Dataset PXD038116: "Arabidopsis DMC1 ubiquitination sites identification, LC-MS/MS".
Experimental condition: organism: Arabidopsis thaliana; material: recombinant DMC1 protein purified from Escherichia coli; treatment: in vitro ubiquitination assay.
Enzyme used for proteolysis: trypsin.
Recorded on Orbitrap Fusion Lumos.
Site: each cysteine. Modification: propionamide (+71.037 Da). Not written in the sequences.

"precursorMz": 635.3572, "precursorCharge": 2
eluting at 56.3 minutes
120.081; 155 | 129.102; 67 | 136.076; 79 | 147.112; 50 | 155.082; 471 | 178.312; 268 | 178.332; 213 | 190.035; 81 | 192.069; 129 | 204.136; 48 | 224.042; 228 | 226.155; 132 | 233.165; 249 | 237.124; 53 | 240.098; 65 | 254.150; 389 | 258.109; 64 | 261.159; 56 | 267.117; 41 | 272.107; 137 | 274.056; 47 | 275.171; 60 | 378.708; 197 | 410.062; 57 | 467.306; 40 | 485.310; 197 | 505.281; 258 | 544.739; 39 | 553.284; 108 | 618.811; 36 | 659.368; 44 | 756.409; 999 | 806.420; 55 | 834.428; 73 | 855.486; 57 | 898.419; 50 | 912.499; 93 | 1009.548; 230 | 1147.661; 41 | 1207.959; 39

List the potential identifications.
LFPGVPCPLAGK, 0.99

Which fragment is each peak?
147.112 y1; 204.136 y2; 275.171 y3; 485.310 y5; 756.409 y7; 378.708 y7²⁺; 855.486 y8; 912.499 y9; 1009.548 y10; 505.281 y10²⁺; 261.159 b2; 129.102 y1-H2O; 233.165 a2; 155.082 internal PG; 254.150 internal PGV; 272.107 internal PC; 553.284 internal PCPLA; 120.081 imm(F)

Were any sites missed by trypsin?
No, none.